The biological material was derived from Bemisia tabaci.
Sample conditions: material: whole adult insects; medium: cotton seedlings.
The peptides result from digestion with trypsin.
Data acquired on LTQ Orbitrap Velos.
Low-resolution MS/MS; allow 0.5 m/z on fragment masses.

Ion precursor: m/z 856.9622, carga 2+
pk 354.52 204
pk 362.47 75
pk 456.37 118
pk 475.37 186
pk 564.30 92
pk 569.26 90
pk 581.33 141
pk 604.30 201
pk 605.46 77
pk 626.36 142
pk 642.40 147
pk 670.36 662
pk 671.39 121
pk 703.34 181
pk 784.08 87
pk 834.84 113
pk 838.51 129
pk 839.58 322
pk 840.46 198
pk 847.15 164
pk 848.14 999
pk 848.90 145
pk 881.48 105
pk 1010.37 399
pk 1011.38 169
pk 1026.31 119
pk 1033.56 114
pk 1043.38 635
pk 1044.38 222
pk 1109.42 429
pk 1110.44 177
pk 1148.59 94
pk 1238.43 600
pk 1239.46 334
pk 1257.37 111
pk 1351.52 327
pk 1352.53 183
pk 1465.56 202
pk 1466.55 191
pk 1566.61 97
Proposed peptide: ALRDTLPNEVELNTK, 99%
Molecular formula: C73H125N21O26
Matched intensity: 76%
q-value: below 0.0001
Residues whose order the peaks leave open: A1-D4, T5-L6, P7-N8
Matched peaks: 475.37 y4, 604.30 y5, 703.34 y6, 1043.38 y9, 1257.37 y11, 670.36 b6, 881.48 b8, 1010.37 b9, 1109.42 b10, 1238.43 b11, 1351.52 b12, 1465.56 b13, 1566.61 b14, 784.08 b14++, 1026.31 y9-NH3, 642.40 a6, 848.14 parent-H2O++, 605.46 y5 M+1, 671.39 b6 M+1, 1011.38 b9 M+1, 1044.38 y9 M+1, 1110.44 b10 M+1, 1239.46 b11 M+1, 1352.53 b12 M+1, 1466.55 b13 M+1